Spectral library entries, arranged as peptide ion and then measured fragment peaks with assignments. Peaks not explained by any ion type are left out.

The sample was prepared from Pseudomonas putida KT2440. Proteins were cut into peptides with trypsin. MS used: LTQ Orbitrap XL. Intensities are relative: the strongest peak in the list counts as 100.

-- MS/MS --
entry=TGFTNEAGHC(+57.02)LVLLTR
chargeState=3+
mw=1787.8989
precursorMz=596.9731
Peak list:
131.081 Th / 13 "a2";
159.076 Th / 47 "b2";
175.118 Th / 46 "y1";
306.144 Th / 7 "b3";
389.248 Th / 15 "y3";
502.334 Th / 54 "y4";
506.294 Th / 15 "y8²⁺";
570.319 Th / 33 "y10²⁺";
601.404 Th / 33 "y5";
625.831 Th / 6 "y11-H2O²⁺";
691.861 Th / 44 "y12²⁺";
714.485 Th / 20 "y6";
742.388 Th / 100 "y13²⁺";
815.920 Th / 15 "y14²⁺";
844.425 Th / 23 "y15²⁺";
874.518 Th / 52 "y7";
1068.594 Th / 31 "y9";
1139.631 Th / 7 "y10"
Est. probability: 99%

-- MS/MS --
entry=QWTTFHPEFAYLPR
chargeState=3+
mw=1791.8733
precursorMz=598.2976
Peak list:
136.075 Th / 8 "imm. Y";
175.119 Th / 3 "y1";
199.107 Th / 7 "int PE-CO";
227.102 Th / 18 "int PE";
272.171 Th / 12 "y2";
285.133 Th / 8 "int FH";
287.148 Th / 8 "a2";
385.253 Th / 4 "y3";
386.184 Th / 8 "int TFH";
496.764 Th / 23 "y8²⁺";
548.321 Th / 21 "y4";
556.288 Th / 8 "y9-H2O²⁺";
592.293 Th / 15 "parent-H2O³⁺";
619.360 Th / 14 "y5";
739.870 Th / 14 "y12²⁺";
740.377 Th / 22 "y12²⁺ isotope";
766.424 Th / 29 "y6";
783.348 Th / 3 "b6-H2O";
895.463 Th / 13 "y7";
992.516 Th / 100 "y8"
Est. probability: 99%